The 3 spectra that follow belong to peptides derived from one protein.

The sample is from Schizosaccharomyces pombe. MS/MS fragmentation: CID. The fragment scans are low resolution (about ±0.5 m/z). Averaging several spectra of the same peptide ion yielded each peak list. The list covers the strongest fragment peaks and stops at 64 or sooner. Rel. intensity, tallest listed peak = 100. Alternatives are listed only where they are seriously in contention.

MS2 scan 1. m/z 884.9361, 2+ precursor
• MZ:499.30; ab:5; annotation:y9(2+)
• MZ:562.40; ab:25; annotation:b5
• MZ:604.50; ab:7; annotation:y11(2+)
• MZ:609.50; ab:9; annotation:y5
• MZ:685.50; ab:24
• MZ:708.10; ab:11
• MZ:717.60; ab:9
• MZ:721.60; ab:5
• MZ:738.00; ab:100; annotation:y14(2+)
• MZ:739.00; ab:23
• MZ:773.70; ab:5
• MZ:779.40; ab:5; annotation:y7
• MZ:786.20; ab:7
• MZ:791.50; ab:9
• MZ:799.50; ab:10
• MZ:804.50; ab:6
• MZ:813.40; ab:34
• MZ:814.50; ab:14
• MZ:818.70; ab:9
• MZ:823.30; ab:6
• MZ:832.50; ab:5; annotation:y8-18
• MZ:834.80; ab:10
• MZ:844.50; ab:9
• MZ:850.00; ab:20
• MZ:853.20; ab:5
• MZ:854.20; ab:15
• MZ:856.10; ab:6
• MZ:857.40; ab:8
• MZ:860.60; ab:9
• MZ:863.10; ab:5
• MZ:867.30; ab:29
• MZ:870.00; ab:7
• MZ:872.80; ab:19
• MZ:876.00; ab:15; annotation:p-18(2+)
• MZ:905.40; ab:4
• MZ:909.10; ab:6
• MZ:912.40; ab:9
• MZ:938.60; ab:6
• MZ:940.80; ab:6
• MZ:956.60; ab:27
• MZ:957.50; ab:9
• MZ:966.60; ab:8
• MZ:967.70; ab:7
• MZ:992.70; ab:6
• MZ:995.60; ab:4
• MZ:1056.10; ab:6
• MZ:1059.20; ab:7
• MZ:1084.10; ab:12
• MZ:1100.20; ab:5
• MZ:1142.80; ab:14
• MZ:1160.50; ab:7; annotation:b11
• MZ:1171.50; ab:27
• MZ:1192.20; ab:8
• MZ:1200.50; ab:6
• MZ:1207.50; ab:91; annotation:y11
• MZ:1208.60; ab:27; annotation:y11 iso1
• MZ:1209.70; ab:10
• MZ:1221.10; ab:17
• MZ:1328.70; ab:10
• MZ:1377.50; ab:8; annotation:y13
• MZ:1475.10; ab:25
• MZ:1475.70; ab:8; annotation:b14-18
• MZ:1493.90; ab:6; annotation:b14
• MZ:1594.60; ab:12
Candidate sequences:
* M(+15.99)FPGIPIM(+15.99)AGIFADEK | 99%

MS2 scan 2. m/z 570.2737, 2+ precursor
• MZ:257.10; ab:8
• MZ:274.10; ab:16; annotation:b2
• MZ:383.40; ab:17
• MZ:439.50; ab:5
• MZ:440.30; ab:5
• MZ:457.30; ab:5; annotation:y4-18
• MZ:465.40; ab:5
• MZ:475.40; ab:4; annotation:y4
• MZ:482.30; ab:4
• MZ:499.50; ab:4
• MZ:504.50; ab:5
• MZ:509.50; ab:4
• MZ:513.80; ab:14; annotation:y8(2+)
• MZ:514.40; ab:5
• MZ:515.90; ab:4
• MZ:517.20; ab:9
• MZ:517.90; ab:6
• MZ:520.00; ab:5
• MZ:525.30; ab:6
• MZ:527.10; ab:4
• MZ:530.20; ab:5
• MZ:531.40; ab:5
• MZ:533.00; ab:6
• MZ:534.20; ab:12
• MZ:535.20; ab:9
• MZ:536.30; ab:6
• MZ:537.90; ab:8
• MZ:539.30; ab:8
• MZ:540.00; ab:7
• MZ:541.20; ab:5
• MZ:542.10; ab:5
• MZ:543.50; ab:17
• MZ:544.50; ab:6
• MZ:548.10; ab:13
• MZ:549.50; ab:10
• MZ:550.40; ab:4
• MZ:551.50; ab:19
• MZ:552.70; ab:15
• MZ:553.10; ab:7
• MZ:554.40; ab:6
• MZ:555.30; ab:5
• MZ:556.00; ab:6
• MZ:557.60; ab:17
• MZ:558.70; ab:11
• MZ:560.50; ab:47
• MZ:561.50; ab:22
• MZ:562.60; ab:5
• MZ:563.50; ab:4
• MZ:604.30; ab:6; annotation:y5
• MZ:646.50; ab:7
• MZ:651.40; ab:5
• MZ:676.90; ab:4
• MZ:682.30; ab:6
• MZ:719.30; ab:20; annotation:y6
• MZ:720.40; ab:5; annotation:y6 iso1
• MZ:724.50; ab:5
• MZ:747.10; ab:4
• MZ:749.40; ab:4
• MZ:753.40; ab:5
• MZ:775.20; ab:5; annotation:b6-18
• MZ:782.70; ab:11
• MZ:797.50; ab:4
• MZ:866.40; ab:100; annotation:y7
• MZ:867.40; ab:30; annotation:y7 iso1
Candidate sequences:
* LC(+57.02)FDEQISK | 99%

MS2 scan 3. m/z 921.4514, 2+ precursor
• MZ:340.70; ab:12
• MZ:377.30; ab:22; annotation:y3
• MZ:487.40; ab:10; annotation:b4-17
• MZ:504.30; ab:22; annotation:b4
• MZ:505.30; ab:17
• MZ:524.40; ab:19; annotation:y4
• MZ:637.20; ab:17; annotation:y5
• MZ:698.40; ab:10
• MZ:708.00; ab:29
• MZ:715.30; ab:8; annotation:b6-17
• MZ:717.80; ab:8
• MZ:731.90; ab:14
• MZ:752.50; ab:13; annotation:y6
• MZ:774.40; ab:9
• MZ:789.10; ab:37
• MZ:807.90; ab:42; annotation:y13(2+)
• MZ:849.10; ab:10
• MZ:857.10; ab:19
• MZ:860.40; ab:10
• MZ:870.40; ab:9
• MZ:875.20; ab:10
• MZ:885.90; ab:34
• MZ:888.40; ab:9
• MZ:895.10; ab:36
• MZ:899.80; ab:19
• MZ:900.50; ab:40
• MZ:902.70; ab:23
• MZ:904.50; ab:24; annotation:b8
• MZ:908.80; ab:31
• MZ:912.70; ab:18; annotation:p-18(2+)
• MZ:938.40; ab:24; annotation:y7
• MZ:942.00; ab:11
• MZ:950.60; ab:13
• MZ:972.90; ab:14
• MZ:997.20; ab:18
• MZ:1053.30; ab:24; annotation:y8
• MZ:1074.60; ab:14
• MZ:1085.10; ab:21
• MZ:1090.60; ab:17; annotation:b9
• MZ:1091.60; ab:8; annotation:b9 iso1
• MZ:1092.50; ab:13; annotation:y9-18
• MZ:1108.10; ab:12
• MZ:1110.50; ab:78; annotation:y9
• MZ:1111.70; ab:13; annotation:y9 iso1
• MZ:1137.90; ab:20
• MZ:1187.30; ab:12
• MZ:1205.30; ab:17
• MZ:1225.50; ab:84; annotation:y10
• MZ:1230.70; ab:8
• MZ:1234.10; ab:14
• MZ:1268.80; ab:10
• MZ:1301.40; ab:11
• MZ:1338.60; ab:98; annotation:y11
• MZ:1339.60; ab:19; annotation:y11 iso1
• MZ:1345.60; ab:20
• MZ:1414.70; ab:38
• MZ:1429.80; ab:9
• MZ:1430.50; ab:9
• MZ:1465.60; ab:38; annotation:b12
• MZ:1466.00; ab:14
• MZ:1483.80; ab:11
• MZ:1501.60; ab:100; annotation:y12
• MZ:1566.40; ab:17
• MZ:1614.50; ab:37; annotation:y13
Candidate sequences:
* NIIYIDGDWDLFTEK | 99%

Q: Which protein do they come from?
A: Probable ethanolamine-phosphate cytidylyltransferase (SPAC15E1.05c, Q9UTI6).

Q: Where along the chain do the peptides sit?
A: NIIYIDGDWDLFTEK (203-217), MFPGIPIMAGIFADEK (228-243), LCFDEQISK (286-294).

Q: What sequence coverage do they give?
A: Together they cover 40 out of 365 residues (11%).